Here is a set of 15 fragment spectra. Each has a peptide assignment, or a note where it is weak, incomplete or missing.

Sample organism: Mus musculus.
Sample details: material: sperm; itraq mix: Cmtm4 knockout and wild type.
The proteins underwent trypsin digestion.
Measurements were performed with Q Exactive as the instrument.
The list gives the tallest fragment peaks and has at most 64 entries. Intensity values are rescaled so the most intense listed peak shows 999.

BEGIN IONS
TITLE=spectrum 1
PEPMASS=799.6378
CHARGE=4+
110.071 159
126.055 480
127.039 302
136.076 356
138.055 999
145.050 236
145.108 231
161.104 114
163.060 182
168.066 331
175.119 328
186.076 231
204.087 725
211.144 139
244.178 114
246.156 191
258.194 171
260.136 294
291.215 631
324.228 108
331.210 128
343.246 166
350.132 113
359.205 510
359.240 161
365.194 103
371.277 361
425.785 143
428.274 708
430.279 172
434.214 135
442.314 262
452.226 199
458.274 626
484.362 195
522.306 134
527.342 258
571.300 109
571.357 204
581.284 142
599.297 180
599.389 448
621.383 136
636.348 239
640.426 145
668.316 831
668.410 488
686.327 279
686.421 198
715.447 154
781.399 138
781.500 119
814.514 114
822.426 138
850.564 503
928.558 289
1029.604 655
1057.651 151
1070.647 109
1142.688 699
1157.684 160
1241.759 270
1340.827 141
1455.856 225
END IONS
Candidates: unidentified

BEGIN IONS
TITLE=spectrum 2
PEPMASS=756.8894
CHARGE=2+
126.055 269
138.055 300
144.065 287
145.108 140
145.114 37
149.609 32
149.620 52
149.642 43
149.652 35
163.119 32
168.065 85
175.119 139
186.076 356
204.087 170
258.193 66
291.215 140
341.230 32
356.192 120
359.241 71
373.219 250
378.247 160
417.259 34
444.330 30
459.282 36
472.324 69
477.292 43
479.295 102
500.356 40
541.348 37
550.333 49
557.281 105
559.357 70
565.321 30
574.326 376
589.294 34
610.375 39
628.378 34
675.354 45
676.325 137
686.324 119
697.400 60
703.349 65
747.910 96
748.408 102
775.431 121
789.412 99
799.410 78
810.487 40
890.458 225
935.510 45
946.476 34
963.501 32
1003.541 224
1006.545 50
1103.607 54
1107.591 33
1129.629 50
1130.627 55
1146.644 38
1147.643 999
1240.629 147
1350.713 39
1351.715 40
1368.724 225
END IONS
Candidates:
#1 (itraq4)-LTISSEPTR + O-linked sugar of composition HexNAc1Hex1 (+365.132 Da) (site open) (confidence 0.90)
Peaks accounted for:
m/z 175.119: y1
m/z 373.219: y3
m/z 589.294: y5
m/z 676.325: y6
m/z 789.412: y7
m/z 890.458: y8
m/z 258.193: b1
m/z 359.241: b2
m/z 472.324: b3
m/z 559.357: b4
m/z 775.431: b6
m/z 356.192: y3-NH3
m/z 341.230: b2-H2O
m/z 541.348: b4-H2O
m/z 628.378: b5-H2O
m/z 444.330: a3
m/z 138.055: ox HexNAc fragment
m/z 144.065: ox HexNAc fragment
m/z 168.065: ox HexNAc-2H2O
m/z 186.076: ox HexNAc-H2O
m/z 204.087: ox HexNAc
m/z 574.326: Y0^2+
m/z 1147.643: Y0
m/z 1350.713: Y1
m/z 145.108: intact tag
m/z 1351.715: Y1 13C

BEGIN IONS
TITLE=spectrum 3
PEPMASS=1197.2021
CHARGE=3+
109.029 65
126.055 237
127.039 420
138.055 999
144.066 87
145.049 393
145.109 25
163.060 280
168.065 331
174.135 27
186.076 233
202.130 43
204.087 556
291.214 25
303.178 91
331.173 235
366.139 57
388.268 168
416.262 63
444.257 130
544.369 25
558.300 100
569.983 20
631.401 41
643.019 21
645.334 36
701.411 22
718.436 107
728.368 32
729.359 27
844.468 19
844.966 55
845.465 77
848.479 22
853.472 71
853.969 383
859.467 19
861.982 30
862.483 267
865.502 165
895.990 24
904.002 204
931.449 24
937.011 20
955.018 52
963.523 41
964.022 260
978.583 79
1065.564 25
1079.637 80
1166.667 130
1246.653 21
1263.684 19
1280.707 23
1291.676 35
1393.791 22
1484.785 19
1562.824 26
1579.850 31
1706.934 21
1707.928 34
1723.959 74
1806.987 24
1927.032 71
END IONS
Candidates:
#1 (itraq4)-GELN(HexNAc2Hex9)STLFSSRPK(itraq4) with an M+1 precursor (confidence 0.90)
Chemical formula: C140[13C]6H242N22[15N]2O78
Intensity explained: 64%
Protein: Prenylcysteine oxidase 1 (Pcyox1, Q9CQF9)
Protein positions: 350-362
Peaks accounted for:
m/z 291.214: y1
m/z 388.268: y2
m/z 544.369: y3
m/z 631.401: y4
m/z 718.436: y5
m/z 865.502: y6
m/z 978.583: y7
m/z 1079.637: y8
m/z 1166.667: y9
m/z 1280.707: y10
m/z 1393.791: y11
m/z 202.130: b1
m/z 331.173: b2
m/z 444.257: b3
m/z 558.300: b4
m/z 645.334: b5
m/z 859.467: b7
m/z 701.411: y5-NH3
m/z 848.479: y6-NH3
m/z 1263.684: y10-NH3
m/z 728.368: b6-H2O
m/z 729.359: b6-NH3
m/z 174.135: a1
m/z 303.178: a2
m/z 416.262: a3
m/z 138.055: ox HexNAc fragment
m/z 144.066: ox HexNAc fragment
m/z 168.065: ox HexNAc-2H2O
m/z 186.076: ox HexNAc-H2O
m/z 204.087: ox HexNAc
m/z 366.139: ox HexHexNAc
m/z 643.019: Y1^3+
m/z 862.483: Y0^2+
m/z 964.022: Y1^2+
m/z 1065.564: Y2^2+
m/z 1723.959: Y0
m/z 1927.032: Y1
m/z 145.109: intact tag

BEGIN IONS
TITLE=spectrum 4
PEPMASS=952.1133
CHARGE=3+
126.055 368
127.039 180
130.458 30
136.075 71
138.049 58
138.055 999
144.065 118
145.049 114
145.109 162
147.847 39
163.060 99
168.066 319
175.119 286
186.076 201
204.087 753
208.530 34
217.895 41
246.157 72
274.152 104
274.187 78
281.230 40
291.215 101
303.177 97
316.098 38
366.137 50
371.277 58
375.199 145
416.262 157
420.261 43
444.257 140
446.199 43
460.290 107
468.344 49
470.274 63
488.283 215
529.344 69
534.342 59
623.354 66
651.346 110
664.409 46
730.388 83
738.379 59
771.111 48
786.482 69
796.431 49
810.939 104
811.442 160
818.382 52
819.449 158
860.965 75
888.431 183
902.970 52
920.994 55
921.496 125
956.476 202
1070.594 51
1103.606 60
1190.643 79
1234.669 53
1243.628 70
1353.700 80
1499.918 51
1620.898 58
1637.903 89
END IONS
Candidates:
#1 (itraq4)-ETLYSN(HexNAc2Hex5)GSLLIQR (confidence 0.90)
Chemical formula: C115[13C]3H196N21[15N]O58
Intensity explained: 58%
Protein: Cell adhesion molecule CEACAM2 (Ceacam2, Q925P2)
Protein positions: 99-111
Peaks accounted for:
m/z 175.119: y1
m/z 303.177: y2
m/z 416.262: y3
m/z 529.344: y4
m/z 786.482: y7
m/z 274.152: b1
m/z 375.199: b2
m/z 488.283: b3
m/z 651.346: b4
m/z 738.379: b5
m/z 623.354: y11-H2O^2+
m/z 470.274: b3-H2O
m/z 246.157: a1
m/z 460.290: a3
m/z 138.055: ox HexNAc fragment
m/z 144.065: ox HexNAc fragment
m/z 168.066: ox HexNAc-2H2O
m/z 186.076: ox HexNAc-H2O
m/z 204.087: ox HexNAc
m/z 366.137: ox HexHexNAc
m/z 819.449: Y0^2+
m/z 920.994: Y1^2+
m/z 1637.903: Y0
m/z 136.075: immonium Y
m/z 145.109: intact tag

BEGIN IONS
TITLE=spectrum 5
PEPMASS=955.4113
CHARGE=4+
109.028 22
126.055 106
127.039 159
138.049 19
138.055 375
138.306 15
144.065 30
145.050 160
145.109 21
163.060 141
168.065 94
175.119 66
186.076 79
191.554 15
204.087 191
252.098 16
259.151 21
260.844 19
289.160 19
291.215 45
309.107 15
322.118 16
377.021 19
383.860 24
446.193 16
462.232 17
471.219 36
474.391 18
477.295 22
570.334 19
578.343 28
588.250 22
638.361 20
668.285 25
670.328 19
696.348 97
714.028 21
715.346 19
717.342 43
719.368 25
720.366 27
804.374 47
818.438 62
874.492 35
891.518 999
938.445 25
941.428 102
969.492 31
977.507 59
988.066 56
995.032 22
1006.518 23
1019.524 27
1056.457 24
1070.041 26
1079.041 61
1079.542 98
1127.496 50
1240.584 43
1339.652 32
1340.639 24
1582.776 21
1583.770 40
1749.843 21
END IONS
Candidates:
#1 (itraq4)-N(HexNAc2Hex9)ISGVVLADHSGSFHNR (confidence 0.90)
Chemical formula: C151[13C]3H248N29[15N]O81
Intensity explained: 38%
Protein: Nicastrin (Ncstn, P57716)
Protein positions: 434-450
Peaks accounted for:
m/z 175.119: y1
m/z 289.160: y2
m/z 717.342: y6
m/z 804.374: y7
m/z 941.428: y8
m/z 471.219: y8^2+
m/z 1056.457: y9
m/z 1127.496: y10
m/z 1240.584: y11
m/z 1339.652: y12
m/z 670.328: y12^2+
m/z 1582.776: y15
m/z 259.151: b1
m/z 138.055: ox HexNAc fragment
m/z 144.065: ox HexNAc fragment
m/z 168.065: ox HexNAc-2H2O
m/z 186.076: ox HexNAc-H2O
m/z 204.087: ox HexNAc
m/z 977.507: Y0^2+
m/z 1079.041: Y1^2+
m/z 145.109: intact tag
m/z 1079.542: Y1^2+ 13C
m/z 1583.770: y15 13C

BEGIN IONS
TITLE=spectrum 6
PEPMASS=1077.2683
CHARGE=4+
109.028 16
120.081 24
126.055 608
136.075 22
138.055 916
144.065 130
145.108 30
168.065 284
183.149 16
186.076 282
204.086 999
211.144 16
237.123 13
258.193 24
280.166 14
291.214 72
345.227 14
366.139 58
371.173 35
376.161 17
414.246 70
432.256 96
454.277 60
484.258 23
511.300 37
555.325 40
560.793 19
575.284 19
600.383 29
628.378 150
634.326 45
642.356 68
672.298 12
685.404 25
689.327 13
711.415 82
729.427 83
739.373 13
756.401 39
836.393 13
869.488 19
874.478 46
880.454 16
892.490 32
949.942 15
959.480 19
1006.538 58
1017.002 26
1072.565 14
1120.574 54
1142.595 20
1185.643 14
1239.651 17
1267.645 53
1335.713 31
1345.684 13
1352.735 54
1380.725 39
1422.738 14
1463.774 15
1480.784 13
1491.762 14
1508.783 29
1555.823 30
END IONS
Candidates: unknown

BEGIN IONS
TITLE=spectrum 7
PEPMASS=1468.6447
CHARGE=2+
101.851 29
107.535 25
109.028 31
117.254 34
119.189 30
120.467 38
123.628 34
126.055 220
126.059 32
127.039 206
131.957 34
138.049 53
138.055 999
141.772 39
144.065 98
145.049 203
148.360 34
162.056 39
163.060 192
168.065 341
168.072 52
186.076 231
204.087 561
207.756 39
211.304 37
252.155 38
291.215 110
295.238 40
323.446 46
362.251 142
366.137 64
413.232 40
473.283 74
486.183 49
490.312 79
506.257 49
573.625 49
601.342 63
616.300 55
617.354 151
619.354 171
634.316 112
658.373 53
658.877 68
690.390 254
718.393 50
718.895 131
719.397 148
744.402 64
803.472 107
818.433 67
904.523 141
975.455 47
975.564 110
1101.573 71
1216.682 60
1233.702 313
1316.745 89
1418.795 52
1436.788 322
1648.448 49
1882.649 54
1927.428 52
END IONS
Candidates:
#1 (itraq4)-N(HexNAc2Hex8)ATLAEQAK(itraq4) (confidence 0.90)
Chemical formula: C111[13C]6H198N16[15N]2O67
Intensity explained: 65%
Protein: Hypoxia up-regulated protein 1 (Hyou1, Q9JKR6)
Protein positions: 869-877
Peaks accounted for:
m/z 291.215: y1
m/z 362.251: y2
m/z 490.312: y3
m/z 619.354: y4
m/z 690.390: y5
m/z 803.472: y6
m/z 904.523: y7
m/z 975.564: y8
m/z 744.402: b6
m/z 473.283: y3-NH3
m/z 601.342: y4-H2O
m/z 413.232: b3-H2O
m/z 138.055: ox HexNAc fragment
m/z 144.065: ox HexNAc fragment
m/z 168.065: ox HexNAc-2H2O
m/z 186.076: ox HexNAc-H2O
m/z 204.087: ox HexNAc
m/z 366.137: ox HexHexNAc
m/z 617.354: Y0^2+
m/z 718.895: Y1^2+
m/z 1233.702: Y0
m/z 1436.788: Y1
m/z 719.397: Y1^2+ 13C

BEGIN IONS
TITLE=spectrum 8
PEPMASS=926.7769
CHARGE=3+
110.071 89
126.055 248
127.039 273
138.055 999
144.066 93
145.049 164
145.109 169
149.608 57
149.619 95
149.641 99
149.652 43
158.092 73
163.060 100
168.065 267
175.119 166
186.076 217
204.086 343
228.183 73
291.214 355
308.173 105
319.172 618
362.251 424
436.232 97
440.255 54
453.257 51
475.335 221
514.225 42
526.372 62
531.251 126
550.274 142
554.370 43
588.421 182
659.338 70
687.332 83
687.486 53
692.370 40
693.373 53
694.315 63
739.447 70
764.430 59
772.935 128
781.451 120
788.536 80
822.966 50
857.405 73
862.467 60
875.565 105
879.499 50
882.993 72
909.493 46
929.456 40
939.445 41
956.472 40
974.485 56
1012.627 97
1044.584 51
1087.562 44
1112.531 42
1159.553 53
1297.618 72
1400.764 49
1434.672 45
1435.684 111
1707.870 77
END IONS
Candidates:
#1 (itraq4)-YQN(HexNAc2Hex5)HSTVIIAK(itraq4) (confidence 0.90)
Chemical formula: C111[13C]6H192N20[15N]2O54
Intensity explained: 56%
Protein: Protein disulfide-isomerase-like protein of the testis (Pdilt, Q9DAN1)
Protein positions: 431-441
Peaks accounted for:
m/z 291.214: y1
m/z 362.251: y2
m/z 475.335: y3
m/z 588.421: y4
m/z 687.486: y5
m/z 788.536: y6
m/z 875.565: y7
m/z 1012.627: y8
m/z 308.173: b1
m/z 436.232: b2
m/z 550.274: b3
m/z 687.332: b4
m/z 974.485: b7
m/z 1087.562: b8
m/z 857.405: b6-H2O
m/z 956.472: b7-H2O
m/z 659.338: a4
m/z 138.055: ox HexNAc fragment
m/z 144.066: ox HexNAc fragment
m/z 168.065: ox HexNAc-2H2O
m/z 186.076: ox HexNAc-H2O
m/z 204.086: ox HexNAc
m/z 781.451: Y0^2+
m/z 882.993: Y1^2+
m/z 110.071: immonium H
m/z 145.109: intact tag

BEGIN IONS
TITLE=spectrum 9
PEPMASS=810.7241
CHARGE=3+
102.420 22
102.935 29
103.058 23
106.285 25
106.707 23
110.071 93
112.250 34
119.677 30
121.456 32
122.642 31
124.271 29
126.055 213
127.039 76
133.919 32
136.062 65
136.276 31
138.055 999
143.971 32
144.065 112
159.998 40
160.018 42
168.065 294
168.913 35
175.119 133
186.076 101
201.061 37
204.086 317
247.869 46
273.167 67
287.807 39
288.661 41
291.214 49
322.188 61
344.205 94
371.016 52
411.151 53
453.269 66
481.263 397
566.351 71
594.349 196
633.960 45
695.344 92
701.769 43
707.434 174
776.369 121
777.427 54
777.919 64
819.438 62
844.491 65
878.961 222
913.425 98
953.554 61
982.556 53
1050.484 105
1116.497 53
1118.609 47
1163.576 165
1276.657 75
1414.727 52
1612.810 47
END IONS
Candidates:
#1 (itraq4)-QAHILHHHFNR plus an N-glycan near 876 Da; its composition is open (confidence 0.90)
Peaks accounted for:
m/z 175.119: y1
m/z 273.167: b1
m/z 344.205: b2
m/z 481.263: b3
m/z 594.349: b4
m/z 707.434: b5
m/z 844.491: b6
m/z 1118.609: b8
m/z 453.269: a3
m/z 566.351: a4
m/z 138.055: ox HexNAc fragment
m/z 144.065: ox HexNAc fragment
m/z 168.065: ox HexNAc-2H2O
m/z 186.076: ox HexNAc-H2O
m/z 204.086: ox HexNAc
m/z 777.427: Y0^2+
m/z 878.961: Y1^2+
m/z 322.188: int(AHI)
m/z 110.071: immonium H

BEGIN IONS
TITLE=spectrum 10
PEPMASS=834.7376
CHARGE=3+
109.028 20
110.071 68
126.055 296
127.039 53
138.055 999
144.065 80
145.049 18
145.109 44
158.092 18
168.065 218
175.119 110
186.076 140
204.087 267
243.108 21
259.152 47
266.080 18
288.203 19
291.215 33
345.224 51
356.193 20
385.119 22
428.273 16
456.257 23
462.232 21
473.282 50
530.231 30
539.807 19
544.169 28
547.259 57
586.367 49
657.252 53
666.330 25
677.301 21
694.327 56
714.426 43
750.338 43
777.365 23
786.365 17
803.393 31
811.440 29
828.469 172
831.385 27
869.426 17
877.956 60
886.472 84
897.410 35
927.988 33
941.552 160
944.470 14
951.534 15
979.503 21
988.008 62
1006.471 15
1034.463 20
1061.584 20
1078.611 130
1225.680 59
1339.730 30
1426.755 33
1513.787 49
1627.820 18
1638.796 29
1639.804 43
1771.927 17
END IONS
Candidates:
#1 (itraq4)-N(HexNAc2Hex2)SSNFHLNQLQGLR (confidence 0.90)
Chemical formula: C101[13C]3H168N27[15N]O43
Intensity explained: 78%
Protein: Lactotransferrin (Ltf, P08071)
Protein positions: 118-131
Peaks accounted for:
m/z 175.119: y1
m/z 288.203: y2
m/z 345.224: y3
m/z 473.282: y4
m/z 586.367: y5
m/z 714.426: y6
m/z 828.469: y7
m/z 941.552: y8
m/z 1078.611: y9
m/z 539.807: y9^2+
m/z 1225.680: y10
m/z 1339.730: y11
m/z 1426.755: y12
m/z 1513.787: y13
m/z 259.152: b1
m/z 547.259: b4
m/z 694.327: b5
m/z 831.385: b6
m/z 944.470: b7
m/z 158.092: y1-NH3
m/z 456.257: y4-NH3
m/z 811.440: y7-NH3
m/z 1061.584: y9-NH3
m/z 530.231: b4-NH3
m/z 677.301: b5-NH3
m/z 666.330: a5
m/z 803.393: a6
m/z 138.055: ox HexNAc fragment
m/z 144.065: ox HexNAc fragment
m/z 168.065: ox HexNAc-2H2O
m/z 186.076: ox HexNAc-H2O
m/z 204.087: ox HexNAc
m/z 886.472: Y0^2+
m/z 988.008: Y1^2+
m/z 1771.927: Y0
m/z 243.108: int(NQ)
m/z 356.193: int(LNQ)
m/z 110.071: immonium H
m/z 145.109: intact tag

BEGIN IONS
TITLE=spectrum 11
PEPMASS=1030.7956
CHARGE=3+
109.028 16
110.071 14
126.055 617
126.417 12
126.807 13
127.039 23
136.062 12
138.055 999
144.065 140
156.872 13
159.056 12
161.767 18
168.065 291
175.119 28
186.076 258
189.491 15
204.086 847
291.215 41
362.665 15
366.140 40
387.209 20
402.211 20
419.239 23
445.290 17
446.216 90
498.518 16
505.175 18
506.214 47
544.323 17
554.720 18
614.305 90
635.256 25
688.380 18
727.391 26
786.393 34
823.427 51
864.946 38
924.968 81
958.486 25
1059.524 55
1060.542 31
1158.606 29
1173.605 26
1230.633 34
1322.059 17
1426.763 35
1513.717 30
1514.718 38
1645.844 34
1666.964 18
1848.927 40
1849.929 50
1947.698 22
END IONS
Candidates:
#1 (itraq4)-NQTVTATFGYPFR with an N-glycan of about 1445 Da, composition not settled (confidence 0.90)
Peaks accounted for:
m/z 175.119: y1
m/z 419.239: y3
m/z 786.393: y6
m/z 958.486: y8
m/z 1059.524: y9
m/z 1158.606: y10
m/z 387.209: b2
m/z 688.380: b5
m/z 402.211: y3-NH3
m/z 138.055: ox HexNAc fragment
m/z 144.065: ox HexNAc fragment
m/z 168.065: ox HexNAc-2H2O
m/z 186.076: ox HexNAc-H2O
m/z 204.086: ox HexNAc
m/z 366.140: ox HexHexNAc
m/z 823.427: Y0^2+
m/z 924.968: Y1^2+
m/z 1645.844: Y0
m/z 1848.927: Y1
m/z 1849.929: Y1 13C

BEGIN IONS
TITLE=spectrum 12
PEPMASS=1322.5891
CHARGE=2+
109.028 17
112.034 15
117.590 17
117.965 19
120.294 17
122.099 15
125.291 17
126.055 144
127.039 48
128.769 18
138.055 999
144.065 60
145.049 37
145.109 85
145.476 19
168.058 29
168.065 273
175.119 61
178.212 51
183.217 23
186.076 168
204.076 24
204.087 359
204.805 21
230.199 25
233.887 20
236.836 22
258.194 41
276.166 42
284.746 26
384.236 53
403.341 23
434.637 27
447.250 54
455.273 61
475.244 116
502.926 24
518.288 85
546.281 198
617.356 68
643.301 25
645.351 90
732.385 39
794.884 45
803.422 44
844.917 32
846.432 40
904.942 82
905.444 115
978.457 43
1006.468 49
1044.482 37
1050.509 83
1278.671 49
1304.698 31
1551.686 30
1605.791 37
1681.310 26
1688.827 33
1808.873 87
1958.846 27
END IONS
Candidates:
#1 (itraq4)-IGC(cam)AVSNC(cam)PNLTR with an N-glycan of about 1038 Da, composition not settled (confidence 0.90)
Peaks accounted for:
m/z 175.119: y1
m/z 276.166: y2
m/z 258.194: b1
m/z 475.244: b3
m/z 546.281: b4
m/z 645.351: b5
m/z 732.385: b6
m/z 846.432: b7
m/z 1006.468: b8
m/z 230.199: a1
m/z 447.250: a3
m/z 518.288: a4
m/z 617.356: a5
m/z 978.457: a8
m/z 138.055: ox HexNAc fragment
m/z 144.065: ox HexNAc fragment
m/z 168.065: ox HexNAc-2H2O
m/z 186.076: ox HexNAc-H2O
m/z 204.087: ox HexNAc
m/z 904.942: Y1^2+
m/z 1605.791: Y0
m/z 1808.873: Y1
m/z 145.109: intact tag
m/z 905.444: Y1^2+ 13C

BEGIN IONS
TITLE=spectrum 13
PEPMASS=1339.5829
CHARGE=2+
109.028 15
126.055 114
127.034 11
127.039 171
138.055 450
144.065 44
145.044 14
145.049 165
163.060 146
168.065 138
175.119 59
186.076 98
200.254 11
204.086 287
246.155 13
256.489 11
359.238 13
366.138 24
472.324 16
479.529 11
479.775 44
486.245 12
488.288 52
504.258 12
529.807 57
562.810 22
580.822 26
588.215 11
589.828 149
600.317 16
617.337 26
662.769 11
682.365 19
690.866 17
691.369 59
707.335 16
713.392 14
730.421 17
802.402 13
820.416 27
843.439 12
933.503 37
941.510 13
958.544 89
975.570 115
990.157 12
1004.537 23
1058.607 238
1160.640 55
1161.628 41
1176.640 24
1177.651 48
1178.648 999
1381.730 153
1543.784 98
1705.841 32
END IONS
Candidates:
#1 (itraq4)-GN(HexNAc2Hex8)STILAR (confidence 0.90)
Chemical formula: C102[13C]3H180N15[15N]O63
Intensity explained: 65%
Protein: Nuclear pore membrane glycoprotein 210-like (Nup210l, Q9D2F7)
Protein positions: 517-524
Peaks accounted for:
m/z 175.119: y1
m/z 246.155: y2
m/z 359.238: y3
m/z 472.324: y4
m/z 504.258: b4
m/z 617.337: b5
m/z 730.421: b6
m/z 486.245: b4-H2O
m/z 713.392: b6-NH3
m/z 138.055: ox HexNAc fragment
m/z 144.065: ox HexNAc fragment
m/z 168.065: ox HexNAc-2H2O
m/z 186.076: ox HexNAc-H2O
m/z 204.086: ox HexNAc
m/z 366.138: ox HexHexNAc
m/z 488.288: Y0^2+
m/z 589.828: Y1^2+
m/z 691.369: Y2^2+
m/z 975.570: Y0
m/z 1178.648: Y1
m/z 1381.730: Y2
m/z 1543.784: Y3
m/z 1705.841: Y4

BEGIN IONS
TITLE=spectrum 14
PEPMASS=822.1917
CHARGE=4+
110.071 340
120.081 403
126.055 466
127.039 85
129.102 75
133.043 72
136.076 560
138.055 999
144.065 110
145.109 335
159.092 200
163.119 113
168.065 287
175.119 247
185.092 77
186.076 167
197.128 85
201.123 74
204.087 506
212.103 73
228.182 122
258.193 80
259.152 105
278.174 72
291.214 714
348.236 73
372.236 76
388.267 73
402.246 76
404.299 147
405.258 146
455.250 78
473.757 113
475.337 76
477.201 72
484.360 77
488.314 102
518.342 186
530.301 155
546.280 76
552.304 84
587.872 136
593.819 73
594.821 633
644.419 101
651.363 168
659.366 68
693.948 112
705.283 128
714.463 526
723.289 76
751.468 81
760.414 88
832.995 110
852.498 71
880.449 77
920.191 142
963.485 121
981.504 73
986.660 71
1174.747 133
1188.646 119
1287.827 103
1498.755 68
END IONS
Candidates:
#1 (itraq4)-N(HexNAc2Hex2)LSFATIYDVLSTK(itraq4)PVLNK(itraq4) (confidence 0.90)
Chemical formula: C138[13C]9H241N28[15N]3O52
Intensity explained: 58%
Protein: Acid ceramidase (Asah1, Q9WV54)
Protein positions: 347-365
Peaks accounted for:
m/z 291.214: y1
m/z 405.258: y2
m/z 518.342: y3
m/z 714.463: y5
m/z 986.660: y6
m/z 1174.747: y8
m/z 587.872: y8^2+
m/z 1287.827: y9
m/z 644.419: y9^2+
m/z 693.948: y10^2+
m/z 751.468: y11^2+
m/z 832.995: y12^2+
m/z 259.152: b1
m/z 372.236: b2
m/z 659.366: b5-H2O
m/z 760.414: b6-H2O
m/z 138.055: ox HexNAc fragment
m/z 144.065: ox HexNAc fragment
m/z 168.065: ox HexNAc-2H2O
m/z 186.076: ox HexNAc-H2O
m/z 204.087: ox HexNAc
m/z 852.498: Y0^3+
m/z 920.191: Y1^3+
m/z 197.128: int(PV)
m/z 201.123: int(LS)
m/z 120.081: immonium F
m/z 136.076: immonium Y
m/z 145.109: intact tag

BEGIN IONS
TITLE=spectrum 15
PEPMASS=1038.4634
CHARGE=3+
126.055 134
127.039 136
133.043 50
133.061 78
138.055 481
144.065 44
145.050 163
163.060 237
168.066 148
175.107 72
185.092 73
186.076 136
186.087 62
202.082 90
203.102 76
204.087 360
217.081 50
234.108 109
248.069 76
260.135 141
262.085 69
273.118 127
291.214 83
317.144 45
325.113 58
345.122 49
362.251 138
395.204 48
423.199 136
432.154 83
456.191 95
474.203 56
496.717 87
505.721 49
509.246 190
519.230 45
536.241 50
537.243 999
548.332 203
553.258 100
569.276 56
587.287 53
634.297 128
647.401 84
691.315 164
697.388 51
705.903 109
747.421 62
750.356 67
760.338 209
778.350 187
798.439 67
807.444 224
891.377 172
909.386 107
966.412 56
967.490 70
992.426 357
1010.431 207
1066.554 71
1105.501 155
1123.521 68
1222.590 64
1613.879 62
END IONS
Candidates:
#1 (itraq4)-N(HexNAc2Hex8)YSLEGRRK(itraq4) (confidence 0.90)
Chemical formula: C119[13C]6H209N21[15N]2O67
Intensity explained: 22%
Peaks accounted for:
m/z 291.214: y1
m/z 509.246: b3
m/z 138.055: ox HexNAc fragment
m/z 144.065: ox HexNAc fragment
m/z 168.066: ox HexNAc-2H2O
m/z 186.076: ox HexNAc-H2O
m/z 204.087: ox HexNAc
m/z 705.903: Y0^2+
m/z 807.444: Y1^2+
m/z 1613.879: Y1